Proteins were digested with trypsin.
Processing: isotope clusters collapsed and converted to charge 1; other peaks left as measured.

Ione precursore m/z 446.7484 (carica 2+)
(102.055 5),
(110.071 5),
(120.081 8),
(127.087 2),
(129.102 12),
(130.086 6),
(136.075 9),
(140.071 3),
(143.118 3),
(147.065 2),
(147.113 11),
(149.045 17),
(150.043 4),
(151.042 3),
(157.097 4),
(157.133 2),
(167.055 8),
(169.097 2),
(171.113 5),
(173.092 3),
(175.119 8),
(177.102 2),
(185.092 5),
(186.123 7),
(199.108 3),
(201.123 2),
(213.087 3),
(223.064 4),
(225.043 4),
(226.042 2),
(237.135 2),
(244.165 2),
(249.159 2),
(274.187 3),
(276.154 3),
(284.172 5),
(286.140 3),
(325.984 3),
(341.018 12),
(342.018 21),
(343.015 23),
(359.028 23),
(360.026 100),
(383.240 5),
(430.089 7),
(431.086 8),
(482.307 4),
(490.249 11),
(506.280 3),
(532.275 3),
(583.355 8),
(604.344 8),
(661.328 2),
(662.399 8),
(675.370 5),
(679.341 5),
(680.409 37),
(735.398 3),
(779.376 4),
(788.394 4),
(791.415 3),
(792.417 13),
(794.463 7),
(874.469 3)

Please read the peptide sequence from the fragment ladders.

The precursor has m/z 446.7484 and charge 2+, which gives a neutral mass of 891.482 Da.

Reading from the C-terminal end, the y series starts at water plus a proton (19.018):
y1 147.113: +128.095 = K
y2 284.172: +137.059 = H
y3 383.240: +99.068 = V
y4 482.307: +99.067 = V
y5 583.355: +101.048 = T
y6 680.409: +97.054 = P
Spacing between the final y ion and MH+: 212.08 = possibly D + P

That gives [212.08]PTVVHK; these steps do not settle the rest.

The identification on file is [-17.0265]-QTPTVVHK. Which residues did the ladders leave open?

Gap 212.08 -> [-17.0265]-QT (212.080)
The peptide's calculated mass is 891.481 Da.

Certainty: 99%
Assignments: {"y1": 147.113, "y2": 284.172, "y3": 383.240, "y4": 482.307, "y5": 583.355, "y6": 680.409, "b2": 213.087, "y1-H2O": 129.102, "y1-NH3": 130.086, "y6-H2O": 662.399, "a2": 185.092, "immonium H": 110.071}